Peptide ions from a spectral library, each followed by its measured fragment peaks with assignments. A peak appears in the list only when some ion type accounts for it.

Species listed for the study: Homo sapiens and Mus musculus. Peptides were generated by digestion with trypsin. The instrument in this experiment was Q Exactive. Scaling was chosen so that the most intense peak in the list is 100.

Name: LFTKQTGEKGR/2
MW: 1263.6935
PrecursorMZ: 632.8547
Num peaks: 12
175.12 16 y1
230.15 58 int TK
233.16 42 a2
261.16 32 b2
362.21 24 b3
452.26 28 y8(2+)
493.77 31 y9-H2O(2+)
502.78 73 y9(2+)
576.31 60 y10(2+)
624.34 63 precursor-NH3(2+)
647.35 51 y6
775.41 100 y7
ID confidence: very strong, 99%

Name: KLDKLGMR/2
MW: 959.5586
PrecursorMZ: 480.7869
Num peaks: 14
84.08 100 imm. K-NH3
86.10 25 imm. L/I
101.11 6 a1
104.05 6 imm. M
112.09 3 imm. R-NH3
129.11 5 imm. R
175.12 9 y1
357.21 5 b3
363.18 4 y3
472.27 7 precursor-NH3(2+)
476.26 6 y4
604.36 6 y5
719.38 13 y6
832.46 9 y7
ID confidence: very strong, 99%